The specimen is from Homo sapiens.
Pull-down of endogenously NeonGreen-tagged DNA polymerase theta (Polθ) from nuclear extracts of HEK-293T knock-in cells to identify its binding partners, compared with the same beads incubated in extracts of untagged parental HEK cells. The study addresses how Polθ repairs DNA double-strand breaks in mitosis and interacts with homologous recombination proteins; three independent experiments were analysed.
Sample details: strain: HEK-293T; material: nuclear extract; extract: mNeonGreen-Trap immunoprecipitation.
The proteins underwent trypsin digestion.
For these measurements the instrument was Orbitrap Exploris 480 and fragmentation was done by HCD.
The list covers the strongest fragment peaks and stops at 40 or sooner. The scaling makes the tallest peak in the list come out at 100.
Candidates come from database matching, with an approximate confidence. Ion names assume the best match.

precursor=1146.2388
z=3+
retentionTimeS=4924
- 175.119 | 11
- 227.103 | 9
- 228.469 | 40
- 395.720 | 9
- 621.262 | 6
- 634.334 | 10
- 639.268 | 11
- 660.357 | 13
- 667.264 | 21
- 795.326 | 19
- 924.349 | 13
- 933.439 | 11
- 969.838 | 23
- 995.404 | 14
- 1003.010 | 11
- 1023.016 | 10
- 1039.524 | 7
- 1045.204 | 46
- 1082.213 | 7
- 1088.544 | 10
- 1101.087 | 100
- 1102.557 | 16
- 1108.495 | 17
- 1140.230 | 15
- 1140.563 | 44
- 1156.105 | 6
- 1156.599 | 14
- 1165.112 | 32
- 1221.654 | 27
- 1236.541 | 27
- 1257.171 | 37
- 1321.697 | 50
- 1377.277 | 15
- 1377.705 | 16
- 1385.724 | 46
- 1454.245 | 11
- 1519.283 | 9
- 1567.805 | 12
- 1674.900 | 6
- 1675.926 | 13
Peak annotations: 175.119 (y1) | 634.334 (y5) | 395.720 (y6^2) | 660.357 (y11^2) | 1003.010 (y17^2) | 1101.087 (y19^2) | 1165.112 (y20^2) | 1221.654 (y21^2) | 1257.171 (y22^2) | 1321.697 (y23^2) | 1385.724 (y24^2) | 1454.245 (y25^2) | 1045.204 (y27^3) | 667.264 (b6) | 795.326 (b7) | 995.404 (b9) | 1108.495 (b10) | 1236.541 (b11) | 1102.557 (y9-17) | 1156.105 (y20-18^2) | 1156.599 (y20-17^2) | 1140.230 (p-18^3) | 1140.563 (p-17^3) | 227.103 (int(EP)) | 621.262 (int(PEHQE))
Candidate peptides:
1. SSEPEHQEALQPVNLSELESIVTERPQFSR, probability 0.90
Mods: none | Elemental formula: C147H234N42O53 | Calculated monoisotopic mass: 3435.6906 Da | Precursor mass error: +1.1 ppm | Explained intensity: 75% | Backbone bonds with an ion: 13 of 29 | Protein match: Nesprin-2 (SYNE2, Q8WXH0) | Location: 4349-4378 | Protein's organism: Homo sapiens | Order taken from the database: S1-E3, P4-E5, P12-V13, N14-E19, S20-E24, P26-S29